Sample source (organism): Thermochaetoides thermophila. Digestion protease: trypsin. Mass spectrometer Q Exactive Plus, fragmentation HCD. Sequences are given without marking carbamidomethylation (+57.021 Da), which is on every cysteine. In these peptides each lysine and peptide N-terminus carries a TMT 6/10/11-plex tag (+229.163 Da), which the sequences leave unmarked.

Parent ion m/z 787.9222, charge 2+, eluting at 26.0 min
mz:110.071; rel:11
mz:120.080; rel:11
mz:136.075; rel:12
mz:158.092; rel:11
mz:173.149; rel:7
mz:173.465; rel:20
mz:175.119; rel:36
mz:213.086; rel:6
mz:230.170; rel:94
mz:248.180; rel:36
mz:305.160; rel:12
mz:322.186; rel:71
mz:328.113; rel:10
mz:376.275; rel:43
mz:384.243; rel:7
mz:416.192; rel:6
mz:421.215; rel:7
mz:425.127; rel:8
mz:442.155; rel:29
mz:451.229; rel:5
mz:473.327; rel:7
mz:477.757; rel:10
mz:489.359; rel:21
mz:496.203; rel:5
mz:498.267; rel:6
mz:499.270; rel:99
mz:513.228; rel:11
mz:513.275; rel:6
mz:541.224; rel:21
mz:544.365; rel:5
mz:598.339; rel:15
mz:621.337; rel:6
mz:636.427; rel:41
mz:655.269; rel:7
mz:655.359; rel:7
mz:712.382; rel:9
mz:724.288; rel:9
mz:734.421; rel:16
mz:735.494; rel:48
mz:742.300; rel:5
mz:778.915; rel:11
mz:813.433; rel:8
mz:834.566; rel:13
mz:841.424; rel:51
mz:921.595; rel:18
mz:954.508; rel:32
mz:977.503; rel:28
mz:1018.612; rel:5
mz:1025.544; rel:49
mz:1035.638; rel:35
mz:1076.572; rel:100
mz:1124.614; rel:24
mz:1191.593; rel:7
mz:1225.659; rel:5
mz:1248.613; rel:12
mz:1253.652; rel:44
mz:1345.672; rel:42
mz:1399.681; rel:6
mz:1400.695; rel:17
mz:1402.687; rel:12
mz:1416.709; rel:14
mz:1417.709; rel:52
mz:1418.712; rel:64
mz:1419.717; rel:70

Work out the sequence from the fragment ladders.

Precursor (2+) at m/z 787.9222: neutral mass 1573.830 Da.

y-ion ladder, read starting at the C-terminus, from H2O plus a proton (19.018):
y1 175.119: +156.101 = R
y2 322.186: +147.067 = F
y3 451.229: +129.043 = E
y5 621.337: +170.108 = a gap, perhaps A + V, or G + L/I
y6 734.421: +113.084 = L/I
y(n) 977.503: +243.082 = a gap, perhaps D + Q, or E + N, or G + W
y(n) 1076.572: +99.069 = V
y(n) 1191.593: +115.021 = D
y(n) 1248.613: +57.020 = G
Subtract the last y ion from the whole peptide (MH+): 326.22 = P with the terminal +229.16

b ions read from the N-terminal end; the starting point is a proton (1.007):
b2 384.243: +383.236 = a gap, perhaps G + P, after taking off the terminal +229.16
b3 499.270: +115.027 = D
b4 598.339: +99.069 = V
b5 655.359: +57.020 = G
b6 712.382: +57.023 = G
b7 841.424: +129.042 = E
b8 954.508: +113.084 = L/I
b9 1025.544: +71.036 = A
b10 1124.614: +99.070 = V
b11 1253.652: +129.038 = E
From: last b ion; to: whole peptide (MH+ - H2O); difference: 303.17 = a gap, perhaps F + R

The matched sequence, PGDVGGELAVEFR, has a theoretical mass of 1573.830 Da. The masses do not tell L from I, so that choice is not read from the ladders.

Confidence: 99%
Ion assignments: [(1076.572, "y10"), (499.270, "b3"), (230.170, "tag ion"), (322.186, "y2"), (841.424, "b7"), (1025.544, "b9"), (1253.652, "b11"), (175.119, "y1"), (954.508, "b8"), (977.503, "y9"), (1124.614, "b10"), (734.421, "y6"), (598.339, "b4"), (305.160, "y2-NH3"), (1248.613, "y12"), (120.080, "imm. F"), (778.915, "precursor-H2O(2+)"), (158.092, "y1-NH3"), (712.382, "b6"), (813.433, "a7"), (1191.593, "y11"), (655.359, "b5"), (384.243, "b2"), (621.337, "y5"), (451.229, "y3"), (1225.659, "a11")]